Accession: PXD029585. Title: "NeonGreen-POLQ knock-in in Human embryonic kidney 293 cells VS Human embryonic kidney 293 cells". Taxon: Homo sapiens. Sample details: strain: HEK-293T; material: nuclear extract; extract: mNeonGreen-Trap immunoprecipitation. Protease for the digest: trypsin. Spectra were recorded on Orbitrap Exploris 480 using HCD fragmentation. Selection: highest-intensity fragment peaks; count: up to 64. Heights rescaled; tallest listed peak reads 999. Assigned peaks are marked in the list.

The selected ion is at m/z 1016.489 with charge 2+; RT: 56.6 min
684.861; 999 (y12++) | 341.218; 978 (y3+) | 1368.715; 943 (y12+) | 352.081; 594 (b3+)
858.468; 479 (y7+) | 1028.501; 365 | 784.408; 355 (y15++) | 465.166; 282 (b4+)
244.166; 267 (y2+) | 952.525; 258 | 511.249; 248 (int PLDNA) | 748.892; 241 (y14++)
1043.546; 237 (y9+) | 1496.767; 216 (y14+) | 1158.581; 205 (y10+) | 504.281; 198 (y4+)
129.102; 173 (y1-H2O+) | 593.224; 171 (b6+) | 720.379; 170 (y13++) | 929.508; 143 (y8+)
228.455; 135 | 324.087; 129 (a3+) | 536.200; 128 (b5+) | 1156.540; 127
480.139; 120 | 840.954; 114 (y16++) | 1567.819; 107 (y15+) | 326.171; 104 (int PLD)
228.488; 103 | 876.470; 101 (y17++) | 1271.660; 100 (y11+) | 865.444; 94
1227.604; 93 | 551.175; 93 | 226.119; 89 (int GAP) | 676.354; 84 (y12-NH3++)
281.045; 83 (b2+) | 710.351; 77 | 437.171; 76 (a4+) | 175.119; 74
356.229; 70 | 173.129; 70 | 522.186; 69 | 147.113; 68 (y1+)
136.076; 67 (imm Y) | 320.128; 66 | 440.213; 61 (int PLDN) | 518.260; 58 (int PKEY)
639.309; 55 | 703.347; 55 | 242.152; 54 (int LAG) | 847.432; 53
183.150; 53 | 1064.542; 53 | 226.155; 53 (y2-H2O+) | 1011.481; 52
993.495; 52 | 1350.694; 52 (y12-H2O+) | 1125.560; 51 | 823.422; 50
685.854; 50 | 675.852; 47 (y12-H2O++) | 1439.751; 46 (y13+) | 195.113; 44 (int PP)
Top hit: C[Trioxidation]EALAGAPLDNAPKEYPPK
Estimated confidence: 90%
Modified residues: trioxidation on C1; Formula: C88H138N22O31S; Matched intensity: 79%; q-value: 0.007; Protein match: Large ribosomal subunit protein bL12m (MRPL12, P52815); Position in protein: 45-63; Measured neutral mass: 2030.963 Da